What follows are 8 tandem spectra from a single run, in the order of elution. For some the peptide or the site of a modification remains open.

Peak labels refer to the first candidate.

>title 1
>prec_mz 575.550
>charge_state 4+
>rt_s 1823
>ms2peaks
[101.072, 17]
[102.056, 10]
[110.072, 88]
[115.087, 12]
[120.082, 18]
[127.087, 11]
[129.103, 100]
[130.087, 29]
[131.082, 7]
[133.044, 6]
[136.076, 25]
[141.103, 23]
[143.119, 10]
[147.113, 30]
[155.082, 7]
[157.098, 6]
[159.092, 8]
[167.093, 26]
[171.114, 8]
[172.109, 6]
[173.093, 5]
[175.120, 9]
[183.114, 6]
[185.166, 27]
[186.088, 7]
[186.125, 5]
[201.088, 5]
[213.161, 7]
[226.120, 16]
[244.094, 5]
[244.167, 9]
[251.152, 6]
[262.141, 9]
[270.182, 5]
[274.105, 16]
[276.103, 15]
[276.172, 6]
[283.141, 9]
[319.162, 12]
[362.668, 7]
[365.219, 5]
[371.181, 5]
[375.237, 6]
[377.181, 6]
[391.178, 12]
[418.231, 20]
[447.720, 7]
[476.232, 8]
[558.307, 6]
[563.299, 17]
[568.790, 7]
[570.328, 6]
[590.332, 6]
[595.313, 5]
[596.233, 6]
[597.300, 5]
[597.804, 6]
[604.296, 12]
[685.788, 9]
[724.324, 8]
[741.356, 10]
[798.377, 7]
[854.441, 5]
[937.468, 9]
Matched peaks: [(101.072, "imm. Q"), (102.056, "imm. E"), (110.072, "imm. H"), (129.103, "y1-H2O"), (130.087, "y1-NH3"), (147.113, "y1"), (186.125, "b1"), (262.141, "y2"), (270.182, "internal-LGV"), (283.141, "internal-GPQ"), (319.162, "y3"), (362.668, "y7-NH3++"), (371.181, "y7++"), (391.178, "b6++"), (418.231, "y4"), (447.720, "b7++"), (476.232, "b8++"), (568.790, "y11++"), (604.296, "y6"), (724.324, "y7-NH3"), (741.356, "y7"), (854.441, "y8")]
Ranked matches: {"[+57.0215]-KAEEEHLGVLGPQLHADVGDK": 0.25, "KAEEEH[+57.0215]LGVLGPQLHADVGDK": 0.20, "K[+57.0215]AEEEHLGVLGPQLHADVGDK": 0.05, "KAEEE[+57.0215]HLGVLGPQLHADVGDK": 0.05, "none of these": 0.45}

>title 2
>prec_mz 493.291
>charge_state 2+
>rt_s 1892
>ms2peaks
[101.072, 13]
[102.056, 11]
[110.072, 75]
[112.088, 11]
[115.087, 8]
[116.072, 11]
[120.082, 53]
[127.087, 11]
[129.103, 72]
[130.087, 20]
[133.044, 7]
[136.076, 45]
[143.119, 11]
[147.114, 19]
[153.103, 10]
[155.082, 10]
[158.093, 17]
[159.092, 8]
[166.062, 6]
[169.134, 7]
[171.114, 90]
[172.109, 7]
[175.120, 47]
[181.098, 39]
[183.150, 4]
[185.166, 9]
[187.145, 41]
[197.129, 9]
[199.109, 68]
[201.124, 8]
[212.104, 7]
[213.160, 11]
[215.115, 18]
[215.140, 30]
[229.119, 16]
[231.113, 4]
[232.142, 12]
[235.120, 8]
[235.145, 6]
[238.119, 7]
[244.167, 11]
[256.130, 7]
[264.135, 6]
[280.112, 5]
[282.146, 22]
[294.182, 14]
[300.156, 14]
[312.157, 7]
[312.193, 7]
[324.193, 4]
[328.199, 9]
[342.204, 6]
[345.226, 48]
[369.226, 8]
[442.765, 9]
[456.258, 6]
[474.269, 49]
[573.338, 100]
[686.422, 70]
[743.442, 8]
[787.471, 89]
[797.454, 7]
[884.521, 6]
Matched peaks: [(102.056, "imm. E"), (112.088, "imm. R-NH3"), (158.093, "y1-NH3"), (171.114, "a2"), (175.120, "y1"), (181.098, "b2-H2O"), (185.166, "internal-LV-CO"), (187.145, "internal-TL-CO"), (197.129, "internal-TL-H2O"), (199.109, "b2"), (201.124, "internal-VE-CO"), (213.160, "internal-LV"), (215.115, "y2-NH3"), (215.140, "internal-TL"), (229.119, "internal-VE"), (232.142, "y2"), (282.146, "b3-H2O"), (294.182, "internal-PTL-H2O"), (300.156, "b3"), (312.193, "internal-PTL"), (324.193, "internal-LVE-H2O"), (328.199, "y3-NH3"), (342.204, "internal-LVE"), (345.226, "y3"), (442.765, "y8++"), (456.258, "y4-H2O"), (474.269, "y4"), (573.338, "y5"), (686.422, "y6"), (787.471, "y7"), (884.521, "y8")]
Ranked matches: {"TPTLVEIGR": 0.99}

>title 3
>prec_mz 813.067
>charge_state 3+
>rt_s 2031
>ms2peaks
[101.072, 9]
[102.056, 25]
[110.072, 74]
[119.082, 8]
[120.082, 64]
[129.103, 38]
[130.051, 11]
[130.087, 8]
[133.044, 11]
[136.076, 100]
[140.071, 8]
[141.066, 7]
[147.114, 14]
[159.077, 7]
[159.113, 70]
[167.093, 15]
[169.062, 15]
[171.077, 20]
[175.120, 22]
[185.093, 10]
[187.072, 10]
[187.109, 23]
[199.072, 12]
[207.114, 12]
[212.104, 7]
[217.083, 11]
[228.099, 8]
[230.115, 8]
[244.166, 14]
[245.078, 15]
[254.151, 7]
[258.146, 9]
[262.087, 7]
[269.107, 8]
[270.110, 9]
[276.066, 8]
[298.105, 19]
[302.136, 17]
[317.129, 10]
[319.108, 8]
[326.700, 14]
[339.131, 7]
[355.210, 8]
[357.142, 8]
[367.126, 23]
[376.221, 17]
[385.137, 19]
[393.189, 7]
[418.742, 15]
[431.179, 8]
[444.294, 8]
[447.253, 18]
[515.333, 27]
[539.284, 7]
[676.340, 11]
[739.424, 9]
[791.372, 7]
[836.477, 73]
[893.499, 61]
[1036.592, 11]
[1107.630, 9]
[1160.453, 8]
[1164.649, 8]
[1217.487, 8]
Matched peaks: [(102.056, "imm. E"), (110.072, "imm. H"), (133.044, "imm. C(cam)"), (136.076, "imm. Y"), (141.066, "internal-AS-H2O"), (159.077, "internal-AS"), (159.113, "a2"), (175.120, "y1"), (185.093, "internal-PS"), (187.109, "b2"), (217.083, "internal-DE-CO"), (245.078, "internal-DE"), (276.066, "internal-DC[+57.0215]"), (302.136, "b3"), (326.700, "y6++"), (393.189, "internal-PSHA"), (418.742, "y8++"), (431.179, "b4"), (444.294, "y4"), (515.333, "y5"), (739.424, "y7"), (836.477, "y8"), (1036.592, "y10"), (1107.630, "y11"), (1217.487, "b9")]
Ranked matches: {"SVDEYK[+57.0215]DC[+57.0215]YLASIPSHAVVAR": 0.45, "SVDEYKD[+57.0215]C[+57.0215]YLASIPSHAVVAR": 0.25, "none of these": 0.30}

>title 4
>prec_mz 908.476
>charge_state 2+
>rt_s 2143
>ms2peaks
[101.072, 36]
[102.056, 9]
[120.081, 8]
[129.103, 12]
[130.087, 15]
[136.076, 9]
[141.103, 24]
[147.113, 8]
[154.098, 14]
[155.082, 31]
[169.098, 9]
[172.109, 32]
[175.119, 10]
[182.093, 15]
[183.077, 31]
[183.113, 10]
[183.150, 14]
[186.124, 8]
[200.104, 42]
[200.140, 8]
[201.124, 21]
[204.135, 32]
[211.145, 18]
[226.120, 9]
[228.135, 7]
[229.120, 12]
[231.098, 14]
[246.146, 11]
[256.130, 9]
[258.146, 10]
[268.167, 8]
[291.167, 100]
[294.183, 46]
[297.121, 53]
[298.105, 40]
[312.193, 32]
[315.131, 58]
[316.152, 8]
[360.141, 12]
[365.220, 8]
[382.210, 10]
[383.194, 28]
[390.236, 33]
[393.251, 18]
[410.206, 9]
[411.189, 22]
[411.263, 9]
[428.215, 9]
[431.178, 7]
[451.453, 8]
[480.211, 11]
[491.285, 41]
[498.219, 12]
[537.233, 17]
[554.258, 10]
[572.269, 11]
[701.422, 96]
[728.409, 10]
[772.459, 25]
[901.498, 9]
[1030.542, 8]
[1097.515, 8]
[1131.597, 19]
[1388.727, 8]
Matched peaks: nothing assigned
Ranked matches: unidentified

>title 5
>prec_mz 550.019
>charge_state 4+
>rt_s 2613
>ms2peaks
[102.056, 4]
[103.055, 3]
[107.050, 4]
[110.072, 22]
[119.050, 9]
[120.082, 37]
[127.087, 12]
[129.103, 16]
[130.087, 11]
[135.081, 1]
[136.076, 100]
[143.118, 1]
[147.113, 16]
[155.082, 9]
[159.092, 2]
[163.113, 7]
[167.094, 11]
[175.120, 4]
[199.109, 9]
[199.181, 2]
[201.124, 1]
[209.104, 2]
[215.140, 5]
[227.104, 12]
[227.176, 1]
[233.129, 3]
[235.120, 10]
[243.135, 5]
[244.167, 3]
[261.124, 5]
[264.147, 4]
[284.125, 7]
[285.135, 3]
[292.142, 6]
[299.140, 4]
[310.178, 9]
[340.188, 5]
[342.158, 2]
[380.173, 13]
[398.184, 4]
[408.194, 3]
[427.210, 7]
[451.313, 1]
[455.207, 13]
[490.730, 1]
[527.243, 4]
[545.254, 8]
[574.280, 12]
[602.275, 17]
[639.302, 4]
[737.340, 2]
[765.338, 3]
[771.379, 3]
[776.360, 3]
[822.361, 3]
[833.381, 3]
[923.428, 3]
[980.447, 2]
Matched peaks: [(102.056, "imm. E"), (110.072, "imm. H"), (120.082, "imm. F"), (127.087, "internal-GP-CO"), (129.103, "y1-H2O"), (130.087, "y1-NH3"), (136.076, "imm. Y"), (147.113, "y1"), (155.082, "internal-GP"), (199.109, "internal-PE-CO"), (199.181, "internal-LL-CO"), (215.140, "internal-EL-CO"), (227.104, "internal-PE"), (227.176, "internal-LL"), (233.129, "internal-PY-CO"), (235.120, "b2"), (243.135, "internal-EL"), (261.124, "internal-PY"), (284.125, "internal-GPE"), (310.178, "y2"), (340.188, "internal-PEL"), (342.158, "internal-FH[+57.0215]"), (380.173, "b3-H2O"), (398.184, "b3"), (408.194, "y6-H2O++"), (490.730, "y7++"), (527.243, "b4-H2O"), (545.254, "b4"), (639.302, "y5"), (737.340, "a6"), (765.338, "b6"), (833.381, "y6"), (980.447, "y7")]
Ranked matches: {"HPYFYGPELLFH[+57.0215]AEEYK": 0.45, "[+57.0215]-HPYFYGPELLFHAEEYK": 0.15, "H[+57.0215]PYFYGPELLFHAEEYK": 0.05, "none of these": 0.35}

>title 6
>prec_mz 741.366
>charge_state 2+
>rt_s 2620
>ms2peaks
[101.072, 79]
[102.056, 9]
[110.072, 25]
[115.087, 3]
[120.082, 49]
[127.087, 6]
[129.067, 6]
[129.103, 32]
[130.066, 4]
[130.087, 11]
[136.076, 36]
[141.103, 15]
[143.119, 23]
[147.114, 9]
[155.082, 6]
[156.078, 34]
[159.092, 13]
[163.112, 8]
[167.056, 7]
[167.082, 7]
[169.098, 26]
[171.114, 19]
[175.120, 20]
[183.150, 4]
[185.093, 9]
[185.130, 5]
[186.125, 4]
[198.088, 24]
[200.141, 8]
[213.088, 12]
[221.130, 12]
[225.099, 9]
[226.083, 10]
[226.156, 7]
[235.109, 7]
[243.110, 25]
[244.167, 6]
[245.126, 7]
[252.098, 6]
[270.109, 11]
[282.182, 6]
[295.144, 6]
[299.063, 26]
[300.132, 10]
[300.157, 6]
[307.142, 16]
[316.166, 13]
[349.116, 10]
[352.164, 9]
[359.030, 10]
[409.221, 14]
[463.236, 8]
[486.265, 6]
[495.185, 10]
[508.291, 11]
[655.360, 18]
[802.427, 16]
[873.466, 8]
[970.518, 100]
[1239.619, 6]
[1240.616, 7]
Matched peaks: [(101.072, "a1"), (120.082, "imm. F"), (127.087, "internal-GP-CO"), (129.067, "b1"), (141.103, "internal-PA-CO"), (155.082, "internal-GP"), (169.098, "internal-PA"), (175.120, "y1"), (185.093, "internal-PD-CO"), (213.088, "internal-PD"), (225.099, "b2-H2O"), (226.083, "b2-NH3"), (235.109, "internal-FS"), (243.110, "b2"), (245.126, "y2-NH3"), (270.109, "internal-GPD"), (295.144, "internal-FF"), (300.132, "b3"), (316.166, "internal-PAF"), (409.221, "y3"), (463.236, "internal-PAFF"), (495.185, "b5-NH3"), (508.291, "y4"), (655.360, "y5"), (802.427, "y6"), (873.466, "y7"), (970.518, "y8"), (1239.619, "y11"), (1240.616, "y11 isotope")]
Ranked matches: {"[+57.0215]-ANGPDPAFFVFSR": 0.75, "none of these": 0.25}

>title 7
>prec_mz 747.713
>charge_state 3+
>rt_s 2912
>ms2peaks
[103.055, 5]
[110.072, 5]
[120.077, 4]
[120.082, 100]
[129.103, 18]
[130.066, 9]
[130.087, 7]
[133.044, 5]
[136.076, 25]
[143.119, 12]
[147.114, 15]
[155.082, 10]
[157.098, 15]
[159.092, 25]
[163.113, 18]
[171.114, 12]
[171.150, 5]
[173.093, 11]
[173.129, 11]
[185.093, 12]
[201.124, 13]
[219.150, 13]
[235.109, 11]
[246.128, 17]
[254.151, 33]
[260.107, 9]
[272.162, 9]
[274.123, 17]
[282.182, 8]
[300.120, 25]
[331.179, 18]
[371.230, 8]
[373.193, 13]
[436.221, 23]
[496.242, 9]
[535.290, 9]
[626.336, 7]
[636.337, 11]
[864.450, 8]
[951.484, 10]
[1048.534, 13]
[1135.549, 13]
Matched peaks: [(120.082, "imm. F"), (129.103, "y1-H2O"), (130.087, "y1-NH3"), (133.044, "imm. C(cam)"), (147.114, "y1"), (155.082, "b2-H2O"), (157.098, "internal-SP-CO"), (159.092, "imm. W"), (173.093, "b2"), (173.129, "internal-TV-CO"), (185.093, "internal-SP"), (201.124, "internal-TV"), (235.109, "internal-FS"), (246.128, "internal-C[+57.0215]L-CO"), (254.151, "b3-H2O"), (260.107, "internal-VC[+57.0215]"), (272.162, "b3"), (274.123, "internal-C[+57.0215]L"), (300.120, "internal-PSD"), (331.179, "y2-H2O"), (371.230, "b4"), (373.193, "internal-VC[+57.0215]L"), (436.221, "y3"), (535.290, "y4"), (626.336, "b6-H2O"), (636.337, "y5"), (864.450, "y7"), (951.484, "y8"), (1048.534, "y9")]
Ranked matches: {"ATVVC[+57.0215]LISDFSPSDLTVSW[+15.9949]K": 0.75, "none of these": 0.25}

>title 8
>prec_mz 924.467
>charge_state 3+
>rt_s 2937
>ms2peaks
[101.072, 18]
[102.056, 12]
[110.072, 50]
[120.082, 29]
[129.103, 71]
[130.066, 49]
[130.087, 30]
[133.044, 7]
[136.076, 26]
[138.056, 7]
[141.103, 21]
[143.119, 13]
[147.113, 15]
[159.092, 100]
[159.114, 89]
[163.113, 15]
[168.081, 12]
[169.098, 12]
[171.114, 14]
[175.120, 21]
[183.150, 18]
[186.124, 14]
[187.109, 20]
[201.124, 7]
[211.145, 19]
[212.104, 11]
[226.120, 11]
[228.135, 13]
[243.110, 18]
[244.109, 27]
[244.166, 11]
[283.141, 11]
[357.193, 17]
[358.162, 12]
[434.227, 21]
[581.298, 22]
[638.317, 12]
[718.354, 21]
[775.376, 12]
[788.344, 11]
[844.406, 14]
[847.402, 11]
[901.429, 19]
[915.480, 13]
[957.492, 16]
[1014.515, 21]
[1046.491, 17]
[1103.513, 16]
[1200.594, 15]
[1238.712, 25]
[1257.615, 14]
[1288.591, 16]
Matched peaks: [(101.072, "imm. Q"), (102.056, "imm. E"), (110.072, "imm. H"), (120.082, "imm. F"), (129.103, "y1-H2O"), (130.087, "y1-NH3"), (143.119, "internal-GL-CO"), (147.113, "y1"), (159.092, "imm. W"), (159.114, "a2"), (169.098, "b2-H2O"), (171.114, "internal-GL"), (187.109, "b2"), (228.135, "internal-LN"), (243.110, "internal-NQ"), (244.109, "internal-WG"), (357.193, "internal-IWG"), (358.162, "internal-EDL"), (434.227, "y4"), (581.298, "y5"), (718.354, "y6"), (788.344, "b7"), (847.402, "y7"), (901.429, "b8"), (1014.515, "b9"), (1046.491, "y9"), (1200.594, "b10"), (1257.615, "b11"), (1288.591, "y11")]
Ranked matches: {"SVDGK[+57.0215]EDLIWGLLNQAQEHFGTEK": 0.25, "SVDGKE[+57.0215]DLIWGLLNQAQEHFGTEK": 0.15, "SVD[+57.0215]GKEDLIWGLLNQAQEHFGTEK": 0.15, "SVDGKED[+57.0215]LIWGLLNQAQEHFGTEK": 0.15, "none of these": 0.30}

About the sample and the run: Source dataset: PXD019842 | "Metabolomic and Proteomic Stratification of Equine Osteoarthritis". The material is from Equus caballus. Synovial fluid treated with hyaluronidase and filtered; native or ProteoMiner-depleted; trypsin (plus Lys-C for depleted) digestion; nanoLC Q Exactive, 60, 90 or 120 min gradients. Peptides were generated by digestion with trypsin. What were the spectra measured on? Q Exactive.